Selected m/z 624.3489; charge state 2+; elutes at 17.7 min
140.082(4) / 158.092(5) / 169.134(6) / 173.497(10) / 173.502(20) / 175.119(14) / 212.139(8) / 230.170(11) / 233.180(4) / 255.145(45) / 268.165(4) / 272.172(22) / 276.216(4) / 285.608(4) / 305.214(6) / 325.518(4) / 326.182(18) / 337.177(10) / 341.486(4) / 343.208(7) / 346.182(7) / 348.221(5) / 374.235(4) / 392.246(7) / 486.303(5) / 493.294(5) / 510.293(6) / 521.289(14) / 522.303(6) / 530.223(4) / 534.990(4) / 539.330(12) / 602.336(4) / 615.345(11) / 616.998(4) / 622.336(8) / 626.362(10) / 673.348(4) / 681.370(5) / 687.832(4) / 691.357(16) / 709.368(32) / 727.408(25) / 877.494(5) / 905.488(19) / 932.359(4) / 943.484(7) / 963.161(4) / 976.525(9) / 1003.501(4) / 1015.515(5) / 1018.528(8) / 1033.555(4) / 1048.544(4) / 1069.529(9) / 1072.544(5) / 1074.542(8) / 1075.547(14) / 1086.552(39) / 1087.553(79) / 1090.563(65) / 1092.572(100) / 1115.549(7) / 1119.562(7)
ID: (tmtpro)-SETSPVAPR
Estimated probability: 0.99
Not ruled out: nothing close
Mods: a TMTpro tag on the N-terminus
Chemical formula: C47[13C]7H91N13[15N]2O18
Calculated mass: 1246.6842 Da
Cleavages seen: 7 of 8
Organism: Rattus norvegicus
Observed mass: 1246.683 Da
Ion assignments:
140.082(4) ? / 158.092(5) y_1-NH3 / 169.134(6) ? / 173.497(10) ? / 173.502(20) ? / 175.119(14) y_1 / 212.139(8) ? / 230.170(11) ? / 233.180(4) ? / 255.145(45) y_2-NH3 / 268.165(4) int. PVA / 272.172(22) y_2 / 276.216(4) ? / 285.608(4) ? / 305.214(6) tag ion / 325.518(4) ? / 326.182(18) y_3-NH3 / 337.177(10) ? / 341.486(4) ? / 343.208(7) y_3 / 346.182(7) ? / 348.221(5) ? / 374.235(4) ? / 392.246(7) b_1 / 486.303(5) ? / 493.294(5) a_2 / 510.293(6) ? / 521.289(14) b_2 / 522.303(6) y_5-NH3 / 530.223(4) ? / 534.990(4) ? / 539.330(12) y_5 / 602.336(4) ? / 615.345(11) precursor-H2O 2+ / 616.998(4) ? / 622.336(8) b_3 / 626.362(10) y_6 / 673.348(4) ? / 681.370(5) a_4 / 687.832(4) ? / 691.357(16) b_4-H2O / 709.368(32) b_4 / 727.408(25) y_7 / 877.494(5) a_6 / 905.488(19) b_6 / 932.359(4) ? / 943.484(7) ? / 963.161(4) ? / 976.525(9) b_7 / 1003.501(4) ? / 1015.515(5) ? / 1018.528(8) ? / 1033.555(4) ? / 1048.544(4) ? / 1069.529(9) ? / 1072.544(5) ? / 1074.542(8) ? / 1075.547(14) ? / 1086.552(39) ? / 1087.553(79) ? / 1090.563(65) ? / 1092.572(100) ? / 1115.549(7) ? / 1119.562(7) ?

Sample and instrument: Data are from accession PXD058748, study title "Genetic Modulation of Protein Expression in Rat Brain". Material from Rattus norvegicus was analysed. The sample: material: whole brain. The peptides come from proteins digested with trypsin. Instrument: Orbitrap Fusion, HCD.